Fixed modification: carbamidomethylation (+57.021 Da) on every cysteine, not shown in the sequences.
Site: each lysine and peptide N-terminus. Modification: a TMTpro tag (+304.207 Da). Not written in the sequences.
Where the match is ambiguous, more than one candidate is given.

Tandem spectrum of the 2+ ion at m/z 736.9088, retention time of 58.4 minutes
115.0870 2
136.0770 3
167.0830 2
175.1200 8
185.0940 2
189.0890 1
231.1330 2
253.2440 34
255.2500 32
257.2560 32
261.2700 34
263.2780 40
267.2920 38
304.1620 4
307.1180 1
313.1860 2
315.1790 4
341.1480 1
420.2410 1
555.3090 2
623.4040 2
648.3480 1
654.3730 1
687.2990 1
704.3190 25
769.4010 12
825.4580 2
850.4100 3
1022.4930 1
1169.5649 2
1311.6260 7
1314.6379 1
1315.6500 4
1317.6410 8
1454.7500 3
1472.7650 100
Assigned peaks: y(3) +TAK = 623.4040; y(5) +SD = 825.4580; b(1) +D = 420.2410; b(3) +VE = 648.3480; b(5) +SD = 850.4100; b(7) +TA = 1022.4930
First choice: DVESDTAK (probable, 90%)
Molecular formula: C50[13C]14H107N11[15N]4O23; Matched intensity: 2%; Backbone bonds with an ion: 4 of 7; Neutral mass: 1471.803 Da

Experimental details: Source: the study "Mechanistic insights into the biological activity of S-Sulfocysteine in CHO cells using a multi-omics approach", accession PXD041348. Sample organism: Cricetulus griseus. Experimental condition: run type: fraction series; strain: CHO-K1 GS; material: cells; extract: tryptic peptides, high pH reversed-phase fraction; fraction: fraction 1. The protease here was trypsin. The instrument was timsTOF Pro.